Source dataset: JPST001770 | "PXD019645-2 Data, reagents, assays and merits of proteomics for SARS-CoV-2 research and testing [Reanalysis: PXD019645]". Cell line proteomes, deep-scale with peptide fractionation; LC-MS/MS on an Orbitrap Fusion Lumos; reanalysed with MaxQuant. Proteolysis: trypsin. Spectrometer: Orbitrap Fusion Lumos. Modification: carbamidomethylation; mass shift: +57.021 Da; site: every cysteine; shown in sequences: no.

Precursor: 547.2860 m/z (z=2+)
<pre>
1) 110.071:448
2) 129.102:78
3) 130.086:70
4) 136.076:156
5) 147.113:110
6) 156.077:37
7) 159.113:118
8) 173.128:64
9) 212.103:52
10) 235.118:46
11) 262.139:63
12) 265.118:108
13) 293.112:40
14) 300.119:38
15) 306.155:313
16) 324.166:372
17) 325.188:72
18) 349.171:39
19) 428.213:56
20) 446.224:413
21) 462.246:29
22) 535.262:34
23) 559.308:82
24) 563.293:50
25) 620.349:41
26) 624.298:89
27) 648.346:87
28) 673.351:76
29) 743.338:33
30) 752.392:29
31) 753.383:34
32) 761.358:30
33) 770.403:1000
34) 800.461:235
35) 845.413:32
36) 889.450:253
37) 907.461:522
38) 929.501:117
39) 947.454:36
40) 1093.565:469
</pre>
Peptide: SVHPNLPSDK (0.99)
Chemical formula: C47H76N14O16
Calculated monoisotopic mass: 1092.5564 Da
Backbone bonds with an ion: 8 of 9
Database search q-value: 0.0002
Precursor neutral mass: 1092.557 Da
Annotated peaks: [(770.403, "y7"), (907.461, "y8"), (1093.565, "prec"), (110.071, "H immonium"), (446.224, "y4"), (324.166, "b3"), (306.155, "b3-H2O"), (889.450, "y8-H2O"), (159.113, "a2"), (147.113, "y1"), (624.298, "int PNLPSD"), (648.346, "b6"), (559.308, "y5"), (129.102, "y1-H2O"), (673.351, "y6"), (325.188, "int PNL"), (130.086, "y1-NH3"), (262.139, "y2"), (428.213, "y4-H2O"), (212.103, "int PN"), (235.118, "int HP"), (620.349, "a6"), (349.171, "y3"), (300.119, "int PSD"), (947.454, "b9"), (753.383, "y7-NH3"), (535.262, "b5"), (752.392, "y7-H2O"), (462.246, "int HPNL")]